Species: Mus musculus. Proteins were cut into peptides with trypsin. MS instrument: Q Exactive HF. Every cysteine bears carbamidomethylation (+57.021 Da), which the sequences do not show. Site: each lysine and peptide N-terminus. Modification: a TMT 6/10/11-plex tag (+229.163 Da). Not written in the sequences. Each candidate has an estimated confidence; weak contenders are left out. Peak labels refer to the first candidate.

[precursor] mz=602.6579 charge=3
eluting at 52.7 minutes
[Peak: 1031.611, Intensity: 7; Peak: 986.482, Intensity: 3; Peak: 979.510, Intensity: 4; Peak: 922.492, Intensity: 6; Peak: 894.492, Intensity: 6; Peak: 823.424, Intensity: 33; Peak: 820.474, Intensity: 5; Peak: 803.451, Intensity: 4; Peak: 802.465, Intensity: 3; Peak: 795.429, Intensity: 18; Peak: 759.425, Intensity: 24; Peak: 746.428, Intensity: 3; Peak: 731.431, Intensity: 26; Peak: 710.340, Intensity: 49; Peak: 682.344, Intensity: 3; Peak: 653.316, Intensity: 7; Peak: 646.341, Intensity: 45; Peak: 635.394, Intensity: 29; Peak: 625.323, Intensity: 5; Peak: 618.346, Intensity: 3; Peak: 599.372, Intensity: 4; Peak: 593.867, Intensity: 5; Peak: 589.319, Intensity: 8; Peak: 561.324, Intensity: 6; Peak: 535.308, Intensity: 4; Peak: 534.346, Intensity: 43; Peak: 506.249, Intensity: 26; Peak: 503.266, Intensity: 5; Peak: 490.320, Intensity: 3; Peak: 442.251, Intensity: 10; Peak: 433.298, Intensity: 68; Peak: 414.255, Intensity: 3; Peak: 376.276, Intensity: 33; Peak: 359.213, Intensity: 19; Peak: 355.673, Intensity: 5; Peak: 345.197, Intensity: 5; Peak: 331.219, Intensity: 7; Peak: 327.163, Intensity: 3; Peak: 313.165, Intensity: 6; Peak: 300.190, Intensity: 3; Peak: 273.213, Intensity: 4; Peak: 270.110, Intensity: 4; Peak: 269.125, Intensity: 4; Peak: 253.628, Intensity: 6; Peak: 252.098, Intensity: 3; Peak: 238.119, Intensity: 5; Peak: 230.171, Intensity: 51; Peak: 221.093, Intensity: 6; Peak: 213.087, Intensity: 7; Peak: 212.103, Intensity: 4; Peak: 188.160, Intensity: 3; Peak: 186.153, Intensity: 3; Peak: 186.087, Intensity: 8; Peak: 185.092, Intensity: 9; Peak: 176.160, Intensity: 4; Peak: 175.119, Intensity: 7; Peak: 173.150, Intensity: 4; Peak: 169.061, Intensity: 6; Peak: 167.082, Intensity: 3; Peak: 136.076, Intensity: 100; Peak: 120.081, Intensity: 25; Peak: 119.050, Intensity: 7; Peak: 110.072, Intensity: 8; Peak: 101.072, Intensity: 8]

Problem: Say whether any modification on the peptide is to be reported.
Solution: Yes, it is modified: oxidation on M2.

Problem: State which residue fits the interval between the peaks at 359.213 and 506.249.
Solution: For a gap of 147.036, the match is methionine (M) with oxidation, with residue mass 147.035.

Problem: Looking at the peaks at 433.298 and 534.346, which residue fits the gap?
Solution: The gap is 101.048, which matches threonine (T), residue mass 101.048.

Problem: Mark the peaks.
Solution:
376.276 → y1 +K
433.298 → y2 +G
534.346 → y3 +T
635.394 → y4 +T
820.474 → y6 +GQ
359.213 → b1 +E
506.249 → b2 +M[+15.9949]
653.316 → b3 +F
710.340 → b4 +G
823.424 → b5 +L
986.482 → b6 +Y
746.428 → y5-17
802.465 → y6-18
803.451 → y6-17
442.251 → b2-64
589.319 → b3-64
646.341 → b4-64
759.425 → b5-64
922.492 → b6-64
979.510 → b7-64
331.219 → a1
625.323 → a3
682.344 → a4
795.429 → a5
186.087 → int(GQ)
221.093 → int(YG)
101.072 → imm Q
120.081 → imm F
136.076 → imm Y
230.171 → intact tag

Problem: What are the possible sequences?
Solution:
1. EM[+15.9949]FGLYGQTTGK: 99%

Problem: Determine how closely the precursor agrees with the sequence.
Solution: +4.6 ppm, based on a calculated m/z of 602.6551.

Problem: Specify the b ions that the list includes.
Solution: b1, b2, b3, b4, b5 and b6.